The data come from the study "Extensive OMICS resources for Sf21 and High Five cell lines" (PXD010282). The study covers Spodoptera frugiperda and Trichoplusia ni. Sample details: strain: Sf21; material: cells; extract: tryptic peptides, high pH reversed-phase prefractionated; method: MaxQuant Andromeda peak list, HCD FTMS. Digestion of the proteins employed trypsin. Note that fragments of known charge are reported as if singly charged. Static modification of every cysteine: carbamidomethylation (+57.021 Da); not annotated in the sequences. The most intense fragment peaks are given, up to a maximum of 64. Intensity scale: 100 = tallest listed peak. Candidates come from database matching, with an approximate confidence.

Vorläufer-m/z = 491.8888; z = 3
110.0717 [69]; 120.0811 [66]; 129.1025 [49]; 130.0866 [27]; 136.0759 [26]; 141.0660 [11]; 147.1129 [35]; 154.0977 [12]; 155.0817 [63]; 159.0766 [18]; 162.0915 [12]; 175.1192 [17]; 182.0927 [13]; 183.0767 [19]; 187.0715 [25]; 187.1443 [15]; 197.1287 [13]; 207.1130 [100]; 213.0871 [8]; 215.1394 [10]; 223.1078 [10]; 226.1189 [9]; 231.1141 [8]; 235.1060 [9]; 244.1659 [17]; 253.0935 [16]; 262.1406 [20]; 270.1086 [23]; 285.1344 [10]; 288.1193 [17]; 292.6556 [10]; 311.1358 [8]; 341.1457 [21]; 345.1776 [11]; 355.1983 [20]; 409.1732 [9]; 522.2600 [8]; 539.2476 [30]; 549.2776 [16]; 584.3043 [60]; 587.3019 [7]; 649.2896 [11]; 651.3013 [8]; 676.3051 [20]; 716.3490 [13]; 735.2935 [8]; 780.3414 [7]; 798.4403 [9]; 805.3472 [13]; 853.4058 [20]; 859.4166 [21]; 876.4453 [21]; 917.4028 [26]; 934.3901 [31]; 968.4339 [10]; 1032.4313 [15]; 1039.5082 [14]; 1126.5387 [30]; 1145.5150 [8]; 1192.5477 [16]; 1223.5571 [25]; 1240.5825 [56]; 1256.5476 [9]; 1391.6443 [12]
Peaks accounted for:
y(1)	147.1129
y(2)	262.1406
y(3)	409.1732
y(4)	522.2600
y(5)	651.3013
y(6)	780.3414
y(7)	917.4028
y(8)	1032.4313
y(9)	1145.5150
y(1)-18	129.1025
y(1)-17	130.0866
y(3)-64	345.1776
y(5)-64	587.3019
y(6)-64	716.3490
y(7)-64	853.4058
y(8)-64	968.4339
y(10)-18	1256.5476
b(2)-18	182.0927
b(2)-17	183.0767
b(3)-18	311.1358
b(5)-18	539.2476
b(6)-18	676.3051
b(7)-18	805.3472
b(8)-18	934.3901
imm H	110.0717
Peptide call: QAELDHEELM[Oxidation]DK
Confidence: uncertain
Alternative assignments: QAEIDHEELM[Oxidation]DK [uncertain]
These differ only by I and L, which have the same mass.